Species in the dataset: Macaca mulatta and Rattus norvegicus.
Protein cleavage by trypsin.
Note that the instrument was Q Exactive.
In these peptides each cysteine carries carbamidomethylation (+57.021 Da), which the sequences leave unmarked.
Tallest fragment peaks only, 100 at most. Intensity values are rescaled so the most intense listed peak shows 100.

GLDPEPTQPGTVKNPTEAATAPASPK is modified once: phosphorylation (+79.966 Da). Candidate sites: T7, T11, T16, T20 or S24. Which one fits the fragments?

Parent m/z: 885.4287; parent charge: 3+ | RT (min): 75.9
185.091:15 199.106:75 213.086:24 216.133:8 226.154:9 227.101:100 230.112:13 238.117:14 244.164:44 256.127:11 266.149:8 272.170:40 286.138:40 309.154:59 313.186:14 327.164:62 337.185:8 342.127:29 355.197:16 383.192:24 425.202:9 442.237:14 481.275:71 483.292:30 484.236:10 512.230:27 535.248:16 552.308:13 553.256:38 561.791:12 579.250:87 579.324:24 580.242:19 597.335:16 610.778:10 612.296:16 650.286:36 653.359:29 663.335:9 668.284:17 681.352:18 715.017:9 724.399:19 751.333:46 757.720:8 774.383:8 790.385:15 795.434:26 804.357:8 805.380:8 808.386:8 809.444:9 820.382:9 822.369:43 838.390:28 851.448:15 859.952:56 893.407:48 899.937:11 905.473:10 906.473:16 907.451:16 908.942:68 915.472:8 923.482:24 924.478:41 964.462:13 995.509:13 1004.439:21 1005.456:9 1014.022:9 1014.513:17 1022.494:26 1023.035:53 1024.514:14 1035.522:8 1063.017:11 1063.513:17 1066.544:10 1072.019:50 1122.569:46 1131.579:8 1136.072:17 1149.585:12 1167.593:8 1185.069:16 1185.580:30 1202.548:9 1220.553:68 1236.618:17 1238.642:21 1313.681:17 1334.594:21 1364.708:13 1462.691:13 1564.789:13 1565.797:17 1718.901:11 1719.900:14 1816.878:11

The position is S24, as in GLDPEPTQPGTVKNPTEAATAPAS[Phospho]PK. Ion(s) y5 at 579.250 and y6 at 650.286: match for S24, no match for T20. There is a fit between y5 at 579.250, y7 at 751.333 and y9 at 893.407 and S24, and none between y5 at 579.250, y7 at 751.333 and y9 at 893.407 and T16. S24, not T11, is consistent with y5 at 579.250, y9 at 893.407 and y12 at 1220.553.

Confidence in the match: 99%
Assigned peaks: 185.091 [int DP-CO], 199.106 [int PT], 213.086 [int DP], 226.154 [y2-H2O], 227.101 [int PE], 230.112 [int TQ], 238.117 [int PGT-H2O], 244.164 [y2], 256.127 [int PGT], 286.138 [b3], 309.154 [int PTQ-H2O], 313.186 [y3-H3PO4], 327.164 [int PTQ], 342.127 [int DPE], 355.197 [a4], 383.192 [b4], 425.202 [int PEPT], 481.275 [y5-H3PO4], 483.292 [int PGTVK], 484.236 [a5], 512.230 [b5], 552.308 [y6-H3PO4], 553.256 [int PEPTQ], 561.791 [y12-H3PO4++], 579.250 [y5], 597.335 [int PGTVKN], 610.778 [y12++], 650.286 [y6], 653.359 [y7-H3PO4], 724.399 [y8-H3PO4], 751.333 [y7], 790.385 [y23+++], 795.434 [y9-H3PO4], 804.357 [y8-H2O], 820.382 [b8-H2O], 822.369 [y8], 838.390 [b8], 859.952 [y18-H3PO4++], 893.407 [y9], 899.937 [y18-H2O++], 908.942 [y18++], 924.478 [y10-H3PO4], 964.462 [y19-NH3++], 1004.439 [y10-H2O], 1023.035 [y21-H3PO4++], 1063.017 [y21-H2O++], 1063.513 [y21-NH3++], 1072.019 [y21++], 1136.072 [y23-H3PO4++], 1185.069 [y23++], 1185.580 [y23++ 13C], 1202.548 [y12-H2O], 1220.553 [y12], 1236.618 [y13-H3PO4], 1334.594 [y13], 1364.708 [y14-H3PO4], 1462.691 [y14], 1718.901 [y18-H3PO4], 1719.900 [y18-H3PO4 13C], 1816.878 [y18]